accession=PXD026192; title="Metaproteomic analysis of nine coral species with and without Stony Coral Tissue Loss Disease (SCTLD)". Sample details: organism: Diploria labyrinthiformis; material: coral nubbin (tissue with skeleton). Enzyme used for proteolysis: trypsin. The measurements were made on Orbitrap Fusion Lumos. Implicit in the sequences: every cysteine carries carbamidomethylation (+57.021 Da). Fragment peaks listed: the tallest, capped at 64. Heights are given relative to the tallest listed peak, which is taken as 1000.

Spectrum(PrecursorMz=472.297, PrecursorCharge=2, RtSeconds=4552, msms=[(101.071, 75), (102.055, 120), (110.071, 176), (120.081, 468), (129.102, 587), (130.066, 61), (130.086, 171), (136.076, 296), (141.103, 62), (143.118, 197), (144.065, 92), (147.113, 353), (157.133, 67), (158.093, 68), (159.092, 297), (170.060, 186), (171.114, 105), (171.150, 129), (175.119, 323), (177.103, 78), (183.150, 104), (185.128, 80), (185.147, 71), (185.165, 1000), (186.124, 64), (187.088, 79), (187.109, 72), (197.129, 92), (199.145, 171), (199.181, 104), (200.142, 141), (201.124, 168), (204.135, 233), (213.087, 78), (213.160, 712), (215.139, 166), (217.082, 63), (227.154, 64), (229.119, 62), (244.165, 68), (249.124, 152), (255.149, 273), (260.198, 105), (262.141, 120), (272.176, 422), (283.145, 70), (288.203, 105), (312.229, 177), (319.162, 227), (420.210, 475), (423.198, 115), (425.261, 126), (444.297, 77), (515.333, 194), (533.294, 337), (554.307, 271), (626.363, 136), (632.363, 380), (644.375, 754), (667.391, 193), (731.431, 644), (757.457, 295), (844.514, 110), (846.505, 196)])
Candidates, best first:
#1 VLVVITDGK (possible, 50%)
#2 VLVVLTDGK (possible, 50%)
Precursor neutral mass: 942.579 Da
What each peak is (best match): y(1)-H2O (129.102), y(1)-NH3 (130.086), y(1) (147.113), a(2) (185.165), y(2)-H2O (186.124), y(2)-NH3 (187.109), y(2) (204.135), b(2) (213.160), b(3) (312.229), y(3) (319.162), y(4) (420.210), y(5) (533.294), y(6) (632.363), y(7) (731.431), y(8) (844.514)